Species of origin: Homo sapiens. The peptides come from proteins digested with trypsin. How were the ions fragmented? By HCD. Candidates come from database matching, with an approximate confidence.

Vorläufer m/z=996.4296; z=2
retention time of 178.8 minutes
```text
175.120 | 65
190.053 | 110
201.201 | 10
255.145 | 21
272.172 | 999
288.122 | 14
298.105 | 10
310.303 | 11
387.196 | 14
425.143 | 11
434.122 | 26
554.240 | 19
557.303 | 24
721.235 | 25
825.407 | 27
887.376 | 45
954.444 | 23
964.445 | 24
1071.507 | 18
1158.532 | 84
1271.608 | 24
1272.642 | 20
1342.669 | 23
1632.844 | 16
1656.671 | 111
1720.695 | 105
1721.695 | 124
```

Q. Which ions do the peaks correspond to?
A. 175.120 [y(1) +R], 272.172 [y(2) +P], 387.196 [y(3) +D], 557.303 [y(5) +GL], 825.407 [y(7) +HM], 954.444 [y(8) +E], 1158.532 [y(10) +GF], 1271.608 [y(11) +L], 1342.669 [y(12) +A], 190.053 [b(1) +(ac)-M(ox)], 434.122 [b(3) +ED], 721.235 [b(6) +SEA], 1720.695 [b(15)], 255.145 [y(2)-NH3], 1721.695 [b(15) isotope]

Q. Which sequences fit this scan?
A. {"(ac)-M(ox)EDSEALGFEHMGLDPR": 0.99}

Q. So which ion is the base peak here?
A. You are looking at y(2) at m/z 272.172, which corresponds to the last 2 residues (PR), charge 1+.

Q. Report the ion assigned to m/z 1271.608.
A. For m/z 1271.608, the assignment is y(11): the last 11 residues (LGFEHMGLDPR), charge 1+.

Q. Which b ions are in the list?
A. b1, b3, b6 and b15.

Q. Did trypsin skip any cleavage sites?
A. No missed cleavages.